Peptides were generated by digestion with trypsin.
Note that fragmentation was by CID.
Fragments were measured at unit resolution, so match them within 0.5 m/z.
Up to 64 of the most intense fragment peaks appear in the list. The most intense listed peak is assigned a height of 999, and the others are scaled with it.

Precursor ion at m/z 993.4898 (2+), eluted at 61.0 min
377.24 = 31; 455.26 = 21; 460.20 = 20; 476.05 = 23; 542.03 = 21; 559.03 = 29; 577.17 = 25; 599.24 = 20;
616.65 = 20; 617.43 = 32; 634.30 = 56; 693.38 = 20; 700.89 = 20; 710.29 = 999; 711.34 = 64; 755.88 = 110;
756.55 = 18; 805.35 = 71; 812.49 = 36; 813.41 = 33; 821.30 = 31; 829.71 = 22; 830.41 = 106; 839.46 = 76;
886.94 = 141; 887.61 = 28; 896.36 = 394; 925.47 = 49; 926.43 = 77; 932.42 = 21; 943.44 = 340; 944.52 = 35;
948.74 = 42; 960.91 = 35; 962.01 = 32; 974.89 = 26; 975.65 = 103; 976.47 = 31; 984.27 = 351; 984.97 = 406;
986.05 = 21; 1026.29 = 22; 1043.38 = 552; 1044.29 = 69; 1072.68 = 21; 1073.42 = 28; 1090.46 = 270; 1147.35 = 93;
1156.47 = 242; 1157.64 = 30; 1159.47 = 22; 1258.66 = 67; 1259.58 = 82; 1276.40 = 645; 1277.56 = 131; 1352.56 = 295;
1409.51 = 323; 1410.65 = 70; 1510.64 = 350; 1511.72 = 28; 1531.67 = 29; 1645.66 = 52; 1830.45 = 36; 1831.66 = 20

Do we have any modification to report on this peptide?
No, none.

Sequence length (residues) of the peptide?
It has 19 residues.

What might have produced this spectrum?
- VNYVTGPVIFGEPGTNGQH (99%)

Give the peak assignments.
455.26	y4
710.29	y7 +PGT
839.46	y8 +E
896.36	y9 +G
1043.38	y10 +F
1156.47	y11 +I
1352.56	y13 +PV
1409.51	y14 +G
1510.64	y15 +T
755.88	y15^2+
805.35	y16^2+ +V
886.94	y17^2+ +Y
377.24	b3 +VNY
476.05	b4 +V
577.17	b5 +T
634.30	b6 +G
830.41	b8 +PV
943.44	b9 +I
1090.46	b10 +F
1147.35	b11 +G
1276.40	b12 +E
1531.67	b15 +PGT
1645.66	b16 +N
821.30	y8-18
1026.29	y10-17
559.03	b5-18
812.49	b8-18
925.47	b9-18
926.43	b9-17
1072.68	b10-18
1073.42	b10-17
1258.66	b12-18
1259.58	b12-17
984.27	p-18^2+
711.34	y7 isotope
944.52	b9 isotope
1044.29	y10 isotope
1157.64	y11 isotope
1277.56	b12 isotope
1410.65	y14 isotope
1511.72	y15 isotope

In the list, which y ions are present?
y4, y7, y8, y9, y10, y11, y13, y14, y15, y16 and y17.

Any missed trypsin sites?
No, none.

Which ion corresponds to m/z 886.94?
m/z 886.94, ion y17^2+, the last 17 residues (YVTGPVIFGEPGTNGQH), charge 2+.